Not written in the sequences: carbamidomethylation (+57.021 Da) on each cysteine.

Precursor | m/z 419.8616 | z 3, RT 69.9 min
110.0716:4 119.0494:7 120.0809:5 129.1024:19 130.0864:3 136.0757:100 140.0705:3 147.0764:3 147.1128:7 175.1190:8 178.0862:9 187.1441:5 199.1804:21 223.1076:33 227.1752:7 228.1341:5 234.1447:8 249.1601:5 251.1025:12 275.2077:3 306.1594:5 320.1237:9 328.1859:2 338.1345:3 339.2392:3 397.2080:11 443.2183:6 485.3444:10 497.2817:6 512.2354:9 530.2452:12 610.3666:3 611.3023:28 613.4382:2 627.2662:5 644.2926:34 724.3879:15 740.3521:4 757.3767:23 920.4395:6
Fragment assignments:
y1: 175.1190
y2: 306.1594
y3: 443.2183
y4: 530.2452
y5: 644.2926
y6: 757.3767
y7: 920.4395
b2: 251.1025
b3: 338.1345
y4-H2O: 512.2354
y5-NH3: 627.2662
y6-NH3: 740.3521
b3-H2O: 320.1237
a2: 223.1076
int LN: 228.1341
imm(H): 110.0716
imm(Y): 136.0757
Top hit: YSSYLNSHMR (very strong, 99%)
Modifications: none
Molecular formula: C54H80N16O17S
Calculated monoisotopic mass: 1256.5608 Da
Error: +1.7 ppm
Explained intensity: 60%
Source protein: Zinc finger protein 121 (ZNF121, P58317)
Order not fixed by the main ion series: Y1-S2

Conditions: Source species: Homo sapiens. Conditions of this sample: strain: HEK293T; material: cells; method: Q Exactive, data-dependent MS/MS. Digestion enzyme: trypsin. Fragmentation was done with HCD.